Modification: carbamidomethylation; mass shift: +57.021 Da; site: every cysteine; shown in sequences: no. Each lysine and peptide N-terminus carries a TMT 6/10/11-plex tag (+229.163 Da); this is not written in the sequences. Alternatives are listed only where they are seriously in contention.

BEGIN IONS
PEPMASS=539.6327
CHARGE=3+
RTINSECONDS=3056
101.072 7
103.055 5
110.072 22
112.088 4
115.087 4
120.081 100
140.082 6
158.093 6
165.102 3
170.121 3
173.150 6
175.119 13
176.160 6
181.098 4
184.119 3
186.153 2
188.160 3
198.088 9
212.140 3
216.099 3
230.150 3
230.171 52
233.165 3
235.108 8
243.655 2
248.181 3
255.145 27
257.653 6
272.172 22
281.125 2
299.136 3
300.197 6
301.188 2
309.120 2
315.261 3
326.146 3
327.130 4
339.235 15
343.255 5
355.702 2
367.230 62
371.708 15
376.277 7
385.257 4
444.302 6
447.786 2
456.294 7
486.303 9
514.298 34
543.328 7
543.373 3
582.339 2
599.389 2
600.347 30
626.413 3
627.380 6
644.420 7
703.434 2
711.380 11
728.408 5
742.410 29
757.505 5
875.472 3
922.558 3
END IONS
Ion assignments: 175.119 (y1); 272.172 (y2); 385.257 (y3); 456.294 (y4); 543.328 (y5); 600.347 (y6); 728.408 (y7); 875.472 (y8); 367.230 (b1); 184.119 (b1²⁺); 514.298 (b2); 257.653 (b2²⁺); 627.380 (b3); 742.410 (b4); 371.708 (b4²⁺); 158.093 (y1-NH3); 255.145 (y2-NH3); 582.339 (y6-H2O); 711.380 (y7-NH3); 355.702 (y7-H2O²⁺); 339.235 (a1); 486.303 (a2); 599.389 (a3); 198.088 (internal GSA-H2O); 216.099 (internal GSA); 101.072 (imm. Q); 110.072 (imm. H); 112.088 (imm. R-NH3); 120.081 (imm. F); 230.171 (whole tag)
Best match: HFLDFQGSAIPR
Est. probability: 99%
Close rivals: nothing close
PTMs: only the fixed ones | Molecular formula: C72[13C]4H114N19[15N]O19 | Calculated monoisotopic mass: 1615.8674 Da | Explained intensity: 80% | Precursor neutral mass: 1615.876 Da

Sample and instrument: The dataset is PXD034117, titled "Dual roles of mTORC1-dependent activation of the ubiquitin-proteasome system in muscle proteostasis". The sample derives from Mus musculus. Sample details: material: skeletal muscle. The enzyme used for digestion was trypsin. MS/MS acquired on Q Exactive HF.